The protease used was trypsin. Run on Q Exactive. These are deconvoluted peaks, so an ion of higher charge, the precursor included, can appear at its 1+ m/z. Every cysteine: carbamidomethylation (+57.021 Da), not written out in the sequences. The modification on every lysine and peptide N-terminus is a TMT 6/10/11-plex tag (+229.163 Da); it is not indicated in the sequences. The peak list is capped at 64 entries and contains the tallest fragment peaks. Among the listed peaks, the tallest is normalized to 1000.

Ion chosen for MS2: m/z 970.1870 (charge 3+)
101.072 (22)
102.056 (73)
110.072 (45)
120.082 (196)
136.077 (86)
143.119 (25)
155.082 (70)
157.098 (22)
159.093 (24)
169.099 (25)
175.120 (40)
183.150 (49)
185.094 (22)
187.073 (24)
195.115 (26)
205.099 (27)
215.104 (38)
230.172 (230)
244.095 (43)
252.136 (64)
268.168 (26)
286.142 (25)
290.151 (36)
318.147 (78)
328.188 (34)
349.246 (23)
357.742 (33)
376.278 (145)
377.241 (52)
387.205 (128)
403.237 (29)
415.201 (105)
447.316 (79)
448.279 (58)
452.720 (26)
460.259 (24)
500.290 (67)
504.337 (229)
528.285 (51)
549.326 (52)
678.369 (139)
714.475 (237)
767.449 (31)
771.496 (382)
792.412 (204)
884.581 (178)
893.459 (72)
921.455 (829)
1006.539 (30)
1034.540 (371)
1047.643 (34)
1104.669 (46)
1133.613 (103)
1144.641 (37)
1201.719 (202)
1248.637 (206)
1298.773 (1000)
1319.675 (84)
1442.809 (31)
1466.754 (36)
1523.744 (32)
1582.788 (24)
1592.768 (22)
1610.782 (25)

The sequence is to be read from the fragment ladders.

For precursor m/z 970.1870 and charge 3+: neutral mass 2907.539 Da.

With water plus a proton (19.018) as the starting point, the y ladder from the C-terminus reads:
y1 376.278: +357.260 = K(+229.16)
y2 447.316: +71.038 = A
y3 504.337: +57.021 = G
y5 714.475: +210.138 = possibly L/I + P (order not shown)
y6 771.496: +57.021 = G
y7 884.581: +113.085 = L/I
y8 1047.643: +163.062 = Y
y9 1104.669: +57.026 = G
y10 1201.719: +97.050 = P
y11 1298.773: +97.054 = P
Delta (MH+ - last y): 1609.77 = a gap, left open

The b series is read from the N-terminus and starts from a proton (1.007):
b1 377.241: +376.234 = F with the terminal +229.16
b2 448.279: +71.038 = A
b3 549.326: +101.047 = T
b4 678.369: +129.043 = E
b5 792.412: +114.043 = N
b6 921.455: +129.043 = E
b7 1034.540: +113.085 = L/I
b8 1133.613: +99.073 = V
b9 1248.637: +115.024 = D
b10 1319.675: +71.038 = A
b11 1466.754: +147.079 = F

The complement of y 1298.773 lies 144.03 from b 1466.754: a gap, left open

From these steps alone: FATENELVDAF(144.03 Da)PPGYLG(210.138 Da)GAK. Leu and Ile weigh the same, so both are written L.

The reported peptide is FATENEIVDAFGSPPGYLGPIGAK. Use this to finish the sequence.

GS accounts for the 144.03 gap (calc. 144.053).
PI accounts for the 210.138 gap (calc. 210.137).
Total: 2907.542 Da calculated, 2907.539 Da from the precursor.

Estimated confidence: very high
Fragment ions: 1298.773 [y11], 921.455 [b6], 771.496 [y6], 1034.540 [b7], 714.475 [y5], 230.172 [whole tag], 504.337 [y3], 1248.637 [b9], 792.412 [b5], 1201.719 [y10], 120.082 [Imm-F], 884.581 [y7], 376.278 [y1], 678.369 [b4], 415.201 [int PPGY], 1133.613 [b8], 136.077 [Imm-Y], 1319.675 [b10], 447.316 [y2], 318.147 [int PGY], 102.056 [Imm-E], 893.459 [a6], 155.082 [int PG], 252.136 [int PPG], 448.279 [b2], 377.241 [b1], 549.326 [b3], 528.285 [int PPGYL], 1104.669 [y9], 244.095 [int EN], 215.104 [int VD], 1466.754 [b11], 1047.643 [y8], 328.188 [int IVD], 357.742 [y5 2+], 1006.539 [a7], 205.099 [int FG], 268.168 [int LGP], 195.115 [int PP], 286.142 [int VDA], 187.073 [int DA], 349.246 [a1], 157.098 [int SP-CO], 185.094 [int SP]